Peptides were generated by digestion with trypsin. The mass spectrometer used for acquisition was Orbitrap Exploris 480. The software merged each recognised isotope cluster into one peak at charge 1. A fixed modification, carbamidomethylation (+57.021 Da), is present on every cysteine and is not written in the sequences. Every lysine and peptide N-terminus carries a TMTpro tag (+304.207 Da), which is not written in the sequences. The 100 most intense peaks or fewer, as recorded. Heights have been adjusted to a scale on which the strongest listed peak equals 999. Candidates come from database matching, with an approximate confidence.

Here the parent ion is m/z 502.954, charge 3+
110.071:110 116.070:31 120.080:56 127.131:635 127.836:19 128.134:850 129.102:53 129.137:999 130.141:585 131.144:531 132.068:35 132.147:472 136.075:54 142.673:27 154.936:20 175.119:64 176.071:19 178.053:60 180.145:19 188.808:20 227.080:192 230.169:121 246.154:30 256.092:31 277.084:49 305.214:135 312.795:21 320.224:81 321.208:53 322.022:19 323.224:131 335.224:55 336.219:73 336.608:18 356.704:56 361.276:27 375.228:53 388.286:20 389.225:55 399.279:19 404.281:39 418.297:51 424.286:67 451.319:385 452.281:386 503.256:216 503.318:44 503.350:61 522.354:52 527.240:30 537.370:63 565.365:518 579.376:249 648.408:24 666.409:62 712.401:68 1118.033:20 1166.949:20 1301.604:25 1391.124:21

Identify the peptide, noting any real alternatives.
FIM[Oxidation]ESGAK 0.99

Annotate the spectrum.
129.137: reporter | 128.134: reporter | 127.131: reporter | 130.141: reporter | 131.144: reporter | 565.365: b2 | 132.147: reporter | 452.281: b1 | 451.319: y1 | 579.376: y3 | 305.214: whole tag | 712.401: b3 | 424.286: a1 | 537.370: a2 | 666.409: y4 | 120.080: immonium F | 389.225: y5-H2O^2 | 522.354: y2 | 277.084: internal M[Oxidation]E